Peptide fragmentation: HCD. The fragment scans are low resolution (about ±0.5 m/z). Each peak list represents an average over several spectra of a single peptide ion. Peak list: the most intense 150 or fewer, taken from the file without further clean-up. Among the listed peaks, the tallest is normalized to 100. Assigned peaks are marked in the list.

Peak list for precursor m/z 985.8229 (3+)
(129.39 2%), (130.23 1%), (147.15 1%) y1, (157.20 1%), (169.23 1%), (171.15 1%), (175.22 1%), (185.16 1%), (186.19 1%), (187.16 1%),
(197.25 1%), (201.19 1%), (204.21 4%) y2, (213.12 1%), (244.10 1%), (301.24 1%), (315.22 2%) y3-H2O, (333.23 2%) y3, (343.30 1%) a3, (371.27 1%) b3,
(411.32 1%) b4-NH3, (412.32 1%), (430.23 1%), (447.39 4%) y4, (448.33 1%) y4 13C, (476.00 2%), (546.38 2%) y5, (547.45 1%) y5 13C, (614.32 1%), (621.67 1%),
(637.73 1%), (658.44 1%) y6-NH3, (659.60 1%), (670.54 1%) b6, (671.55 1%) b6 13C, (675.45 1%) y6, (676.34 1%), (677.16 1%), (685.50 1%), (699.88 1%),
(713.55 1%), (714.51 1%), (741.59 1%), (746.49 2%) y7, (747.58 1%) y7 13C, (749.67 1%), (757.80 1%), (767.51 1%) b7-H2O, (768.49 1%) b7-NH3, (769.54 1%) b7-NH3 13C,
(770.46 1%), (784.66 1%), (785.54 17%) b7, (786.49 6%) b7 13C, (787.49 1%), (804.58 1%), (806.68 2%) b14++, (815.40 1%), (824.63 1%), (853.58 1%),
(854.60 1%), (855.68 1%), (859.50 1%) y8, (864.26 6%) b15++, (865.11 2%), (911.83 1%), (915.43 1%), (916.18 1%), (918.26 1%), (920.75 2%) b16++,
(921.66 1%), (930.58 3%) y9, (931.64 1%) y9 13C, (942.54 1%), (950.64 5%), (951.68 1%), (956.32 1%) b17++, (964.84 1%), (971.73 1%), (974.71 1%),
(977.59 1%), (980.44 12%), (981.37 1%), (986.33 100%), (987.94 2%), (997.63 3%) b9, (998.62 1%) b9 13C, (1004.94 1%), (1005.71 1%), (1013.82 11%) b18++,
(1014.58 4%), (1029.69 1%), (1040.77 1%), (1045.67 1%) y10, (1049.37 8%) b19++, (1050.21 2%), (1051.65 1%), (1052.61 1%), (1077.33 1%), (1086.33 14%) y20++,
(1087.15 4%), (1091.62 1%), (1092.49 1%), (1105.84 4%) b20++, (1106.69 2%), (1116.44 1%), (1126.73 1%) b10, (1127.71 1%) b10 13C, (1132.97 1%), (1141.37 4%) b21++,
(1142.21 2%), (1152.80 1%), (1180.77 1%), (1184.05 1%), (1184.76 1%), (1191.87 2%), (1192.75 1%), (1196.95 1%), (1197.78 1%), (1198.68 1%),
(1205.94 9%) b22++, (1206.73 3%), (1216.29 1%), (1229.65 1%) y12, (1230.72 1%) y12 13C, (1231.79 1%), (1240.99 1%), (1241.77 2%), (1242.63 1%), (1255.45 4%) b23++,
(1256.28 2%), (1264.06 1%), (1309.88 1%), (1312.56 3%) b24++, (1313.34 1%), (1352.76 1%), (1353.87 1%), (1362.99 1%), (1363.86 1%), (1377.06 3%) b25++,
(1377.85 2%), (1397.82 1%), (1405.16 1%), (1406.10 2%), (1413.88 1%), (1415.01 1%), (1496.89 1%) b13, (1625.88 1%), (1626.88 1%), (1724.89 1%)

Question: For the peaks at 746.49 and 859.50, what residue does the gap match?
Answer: gap=113.01; residue=leucine or isoleucine (L/I); residue mass=113.08

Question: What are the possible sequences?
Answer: RTLGIEDPDEITRDDLADALAEVNEGK, probability 0.99

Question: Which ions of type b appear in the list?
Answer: b3, b6, b7, b9, b10, b13, b14, b15, b16, b17, b18, b19, b20, b21, b22, b23, b24 and b25.

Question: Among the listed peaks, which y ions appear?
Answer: y1, y2, y3, y4, y5, y6, y7, y8, y9, y10, y12 and y20.